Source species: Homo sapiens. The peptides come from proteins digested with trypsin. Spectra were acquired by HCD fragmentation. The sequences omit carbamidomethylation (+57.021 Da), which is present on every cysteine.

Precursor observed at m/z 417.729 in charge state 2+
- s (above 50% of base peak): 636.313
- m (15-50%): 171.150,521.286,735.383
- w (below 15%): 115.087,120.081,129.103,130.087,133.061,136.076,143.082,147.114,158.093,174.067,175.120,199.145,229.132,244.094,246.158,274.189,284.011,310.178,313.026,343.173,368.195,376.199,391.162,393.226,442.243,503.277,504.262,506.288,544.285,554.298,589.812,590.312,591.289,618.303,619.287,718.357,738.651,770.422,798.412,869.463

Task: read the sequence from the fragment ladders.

The precursor ion (m/z 417.729, charge 2+) has a neutral mass of 833.443 Da.

y series | from C-terminus | start H2O + H+ (19.018):
y1 175.120: +156.102 = R
y2 246.158: +71.038 = A
y3 393.226: +147.068 = F
y4 521.286: +128.060 = Q
y5 636.313: +115.027 = tentatively D
y6 735.383: +99.070 = V
From the last y ion to the whole peptide (MH+): 99.07 = V

Together the steps give VV[gap 115.027]QFAR, with each open stretch written as its mass.

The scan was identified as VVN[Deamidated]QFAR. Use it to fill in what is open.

115.027: N[Deamidated], 115.027 by calculation
Calculated mass 833.440 Da; observed 833.443 Da.

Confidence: 0.99
Ion assignments:
ion	m/z
y5	636.313
a2	171.150
y4	521.286
y6	735.383
b2	199.145
y3	393.226
y1	175.120
y5-NH3	619.287
internal N[Deamidated]Q	244.094
y3-NH3	376.199
y4-NH3	504.262
y4-H2O	503.277
y2	246.158
internal N[Deamidated]QF	391.162
y1-NH3	158.093
y6²⁺	368.195
y2-NH3	229.132
y6-NH3	718.357
F immonium	120.081